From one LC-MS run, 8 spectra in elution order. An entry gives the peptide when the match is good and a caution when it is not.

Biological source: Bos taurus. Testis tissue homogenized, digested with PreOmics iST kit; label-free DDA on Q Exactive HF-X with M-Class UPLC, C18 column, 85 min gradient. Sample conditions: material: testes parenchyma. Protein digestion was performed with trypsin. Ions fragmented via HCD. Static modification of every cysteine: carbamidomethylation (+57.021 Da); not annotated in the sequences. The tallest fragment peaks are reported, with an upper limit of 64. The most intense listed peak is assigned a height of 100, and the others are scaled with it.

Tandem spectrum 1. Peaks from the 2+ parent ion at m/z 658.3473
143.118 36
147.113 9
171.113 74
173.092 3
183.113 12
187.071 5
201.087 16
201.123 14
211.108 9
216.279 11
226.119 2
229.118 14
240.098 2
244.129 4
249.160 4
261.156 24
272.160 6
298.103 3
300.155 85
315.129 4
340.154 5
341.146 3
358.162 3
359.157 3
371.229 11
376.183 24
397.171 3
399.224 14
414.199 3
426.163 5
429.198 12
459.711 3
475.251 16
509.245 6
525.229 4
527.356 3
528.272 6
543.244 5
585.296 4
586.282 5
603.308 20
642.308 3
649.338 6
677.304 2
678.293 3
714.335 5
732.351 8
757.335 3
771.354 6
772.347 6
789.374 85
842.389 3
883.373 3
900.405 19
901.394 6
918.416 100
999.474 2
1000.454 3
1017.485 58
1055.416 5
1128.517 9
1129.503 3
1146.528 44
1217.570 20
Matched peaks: y1 = 147.113, y5 = 527.356, y2-NH3 = 201.123, b2-H2O = 240.098, prec-H2O^2+ = 649.338
Peptide call: QEQTSSQPVIAK (50%)
Likely co-fragmented peptide: VAEVEGEQVDNK (2+), giving b2 = 171.113, y2 = 261.156, b3 = 300.155, y3 = 376.183, b4 = 399.224, y4 = 475.251, y5 = 603.308, b7 = 714.335, y6 = 732.351, y7 = 789.374, b8 = 842.389, y8 = 918.416, y9 = 1017.485, y10 = 1146.528, y11 = 1217.570

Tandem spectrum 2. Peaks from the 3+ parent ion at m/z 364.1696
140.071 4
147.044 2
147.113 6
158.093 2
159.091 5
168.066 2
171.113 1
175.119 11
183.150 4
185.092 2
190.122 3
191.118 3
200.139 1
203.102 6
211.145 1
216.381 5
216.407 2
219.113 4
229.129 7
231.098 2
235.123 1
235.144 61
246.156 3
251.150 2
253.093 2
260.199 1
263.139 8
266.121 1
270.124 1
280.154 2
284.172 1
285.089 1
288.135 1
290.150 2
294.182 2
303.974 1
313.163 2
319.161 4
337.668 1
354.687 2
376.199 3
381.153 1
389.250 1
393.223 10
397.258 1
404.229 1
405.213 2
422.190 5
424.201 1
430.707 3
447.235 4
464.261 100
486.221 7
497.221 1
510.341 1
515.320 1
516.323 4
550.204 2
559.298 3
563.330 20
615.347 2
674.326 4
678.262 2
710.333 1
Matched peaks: y1 = 147.113, y2 = 294.182, y4 = 559.298, y4^2+ = 280.154, y5 = 674.326, y5^2+ = 337.668, y6^2+ = 430.707, b2 = 231.098, y3-H2O = 404.229, y3-NH3 = 405.213, y6-NH3^2+ = 422.190, y7-H2O^2+ = 486.221, a2 = 203.102, imm. W = 159.091
Peptide call: TEWDHQFK (90%)

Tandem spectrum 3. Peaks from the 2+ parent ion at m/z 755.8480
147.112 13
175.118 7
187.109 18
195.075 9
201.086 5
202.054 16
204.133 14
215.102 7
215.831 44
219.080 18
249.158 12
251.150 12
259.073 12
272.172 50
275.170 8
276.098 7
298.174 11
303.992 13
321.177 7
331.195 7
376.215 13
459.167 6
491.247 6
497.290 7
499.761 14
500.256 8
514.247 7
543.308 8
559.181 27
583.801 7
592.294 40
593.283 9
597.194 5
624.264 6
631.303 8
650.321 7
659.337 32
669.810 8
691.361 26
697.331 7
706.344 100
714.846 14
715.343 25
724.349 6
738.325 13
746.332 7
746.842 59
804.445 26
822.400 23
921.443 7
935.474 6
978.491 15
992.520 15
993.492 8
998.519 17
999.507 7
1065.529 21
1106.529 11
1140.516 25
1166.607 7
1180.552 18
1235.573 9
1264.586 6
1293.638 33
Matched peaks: y1 = 147.112, y2 = 204.133, y3 = 275.170, y4 = 376.215, y5 = 491.247, y6 = 592.294, y7 = 691.361, y8 = 804.445, y9 = 935.474, y10 = 992.520, y11 = 1106.529, y12 = 1235.573, b2 = 276.098, y2-NH3 = 187.109, b2-NH3 = 259.073, b5-NH3 = 559.181, prec-H2O^2+ = 746.842
Peptide call: QM(ox)ENGMLVTDTAGK (99%)

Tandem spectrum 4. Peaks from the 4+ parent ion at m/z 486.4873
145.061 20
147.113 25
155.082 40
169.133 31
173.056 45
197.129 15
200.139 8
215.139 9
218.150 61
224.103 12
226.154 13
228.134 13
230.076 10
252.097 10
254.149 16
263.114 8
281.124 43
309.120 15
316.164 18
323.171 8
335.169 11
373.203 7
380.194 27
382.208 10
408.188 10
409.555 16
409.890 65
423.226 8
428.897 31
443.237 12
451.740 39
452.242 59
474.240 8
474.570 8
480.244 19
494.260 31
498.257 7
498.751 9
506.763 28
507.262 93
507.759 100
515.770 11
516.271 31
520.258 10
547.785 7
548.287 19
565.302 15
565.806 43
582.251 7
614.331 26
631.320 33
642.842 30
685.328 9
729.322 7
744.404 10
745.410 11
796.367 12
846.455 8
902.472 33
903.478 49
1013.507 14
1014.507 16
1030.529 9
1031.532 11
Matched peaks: y6 = 631.320, y6^2+ = 316.164, y7 = 744.404, y8^2+ = 423.226, y9 = 902.472, y9^2+ = 451.740, y10-H2O = 1013.507, y10-H2O^2+ = 507.262, y10-H2O iso1 = 1014.507
Peptide call: GHPCFLAEEGTLGGVWGR (60%)

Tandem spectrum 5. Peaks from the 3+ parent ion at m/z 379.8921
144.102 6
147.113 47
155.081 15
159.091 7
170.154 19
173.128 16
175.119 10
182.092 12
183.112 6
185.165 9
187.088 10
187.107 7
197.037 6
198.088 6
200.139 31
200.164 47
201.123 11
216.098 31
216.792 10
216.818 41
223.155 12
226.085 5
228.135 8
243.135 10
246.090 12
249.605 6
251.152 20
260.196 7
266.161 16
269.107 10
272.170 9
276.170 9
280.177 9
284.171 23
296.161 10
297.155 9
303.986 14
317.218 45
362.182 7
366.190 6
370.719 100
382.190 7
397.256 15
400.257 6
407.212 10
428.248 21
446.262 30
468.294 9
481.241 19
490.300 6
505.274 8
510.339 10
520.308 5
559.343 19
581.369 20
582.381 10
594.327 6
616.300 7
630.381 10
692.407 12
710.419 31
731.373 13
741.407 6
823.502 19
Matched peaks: y1 = 147.113, y2 = 284.171, y3 = 397.256, y4 = 510.339, y5 = 581.369, y6 = 710.419, y7 = 823.502, b2 = 201.123, b4 = 428.248, b7 = 741.407, y2-H2O = 266.161, y6-H2O = 692.407, b2-H2O = 183.112, b3-H2O = 297.155, a2 = 173.128, a4 = 400.257
Peptide call: VTNIEALLHK (99%)

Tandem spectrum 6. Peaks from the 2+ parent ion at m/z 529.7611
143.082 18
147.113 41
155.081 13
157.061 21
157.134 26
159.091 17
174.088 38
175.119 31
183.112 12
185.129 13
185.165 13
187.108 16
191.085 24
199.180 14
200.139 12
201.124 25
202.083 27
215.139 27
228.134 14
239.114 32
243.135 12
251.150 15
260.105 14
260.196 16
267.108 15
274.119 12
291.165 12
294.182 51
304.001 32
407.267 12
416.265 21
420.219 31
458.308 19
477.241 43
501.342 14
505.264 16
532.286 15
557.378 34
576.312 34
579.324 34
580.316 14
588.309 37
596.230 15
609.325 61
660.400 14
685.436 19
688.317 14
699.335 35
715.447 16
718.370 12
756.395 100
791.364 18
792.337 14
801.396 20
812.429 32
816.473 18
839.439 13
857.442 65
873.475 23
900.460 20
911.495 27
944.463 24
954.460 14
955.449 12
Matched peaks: y1 = 147.113, y2 = 294.182, y3 = 407.267, y5 = 609.325, y6 = 756.395, y7 = 857.442, b2 = 202.083, y4-NH3 = 505.264, y7-H2O = 839.439, y7-H2O^2+ = 420.219, a2 = 174.088
Peptide call: NSTFSDIFK (99%)
Likely co-fragmented peptide: ELMQVVLAR (2+), giving y1 = 175.119, b2 = 243.135, y4 = 458.308, y5 = 557.378, y6 = 685.436, y7 = 816.473

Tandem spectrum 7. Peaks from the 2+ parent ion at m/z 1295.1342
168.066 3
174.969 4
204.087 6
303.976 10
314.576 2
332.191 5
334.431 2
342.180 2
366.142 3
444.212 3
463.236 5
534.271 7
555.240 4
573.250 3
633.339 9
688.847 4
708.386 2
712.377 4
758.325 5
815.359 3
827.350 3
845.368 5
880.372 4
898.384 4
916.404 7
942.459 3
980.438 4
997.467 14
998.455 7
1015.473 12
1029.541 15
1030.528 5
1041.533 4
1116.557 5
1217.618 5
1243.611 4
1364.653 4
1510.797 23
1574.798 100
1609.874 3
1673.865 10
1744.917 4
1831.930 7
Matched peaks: y3 = 332.191, y4 = 463.236, y5 = 534.271, y6 = 633.339, y10 = 1029.541, y11 = 1116.557, y12 = 1217.618, y13 = 1364.653, y15 = 1574.798, y16 = 1673.865, y17 = 1744.917, y18 = 1831.930, b4 = 444.212, b5 = 573.250, b7 = 758.325, b8 = 845.368, b9 = 916.404, b10 = 1015.473, y15-CH4SO = 1510.797, y16-CH4SO = 1609.874, b5-H2O = 555.240, b8-H2O = 827.350, b9-H2O = 898.384, b10-H2O = 997.467, b10-NH3 = 998.455
Peptide call: SLQDEGQSAVPLM(ox)TSPEAVVAMGQK (99%)

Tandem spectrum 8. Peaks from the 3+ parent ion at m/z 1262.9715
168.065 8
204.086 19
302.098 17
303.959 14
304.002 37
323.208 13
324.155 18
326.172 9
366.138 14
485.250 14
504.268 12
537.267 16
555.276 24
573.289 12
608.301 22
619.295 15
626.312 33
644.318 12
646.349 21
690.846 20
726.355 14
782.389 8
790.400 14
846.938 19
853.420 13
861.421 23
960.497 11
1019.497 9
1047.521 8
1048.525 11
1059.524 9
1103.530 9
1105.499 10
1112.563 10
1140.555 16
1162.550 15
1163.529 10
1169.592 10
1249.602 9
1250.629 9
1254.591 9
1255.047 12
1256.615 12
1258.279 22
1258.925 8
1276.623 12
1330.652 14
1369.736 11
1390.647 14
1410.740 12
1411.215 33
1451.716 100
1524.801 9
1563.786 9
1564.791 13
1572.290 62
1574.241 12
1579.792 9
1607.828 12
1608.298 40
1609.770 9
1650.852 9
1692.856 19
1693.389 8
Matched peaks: y3 = 485.250, y7 = 853.420, y10 = 1140.555, y13 = 1451.716, y13^2+ = 726.355, y14 = 1564.791, y22^2+ = 1249.602, y25^2+ = 1410.740, y28^2+ = 1572.290, y29^2+ = 1607.828, b6 = 573.289, b7 = 644.318, y11-H2O^2+ = 619.295, b6-H2O = 555.276, b7-H2O = 626.312, b16-NH3 = 1563.786, b21-NH3^2+ = 1103.530, internal PPK = 323.208, internal PPE = 324.155, internal PPEPPK = 646.349
Peptide call: EAATTVAPPEPPKPPPQEQWAIPVDVTSPVGDFYR (90%)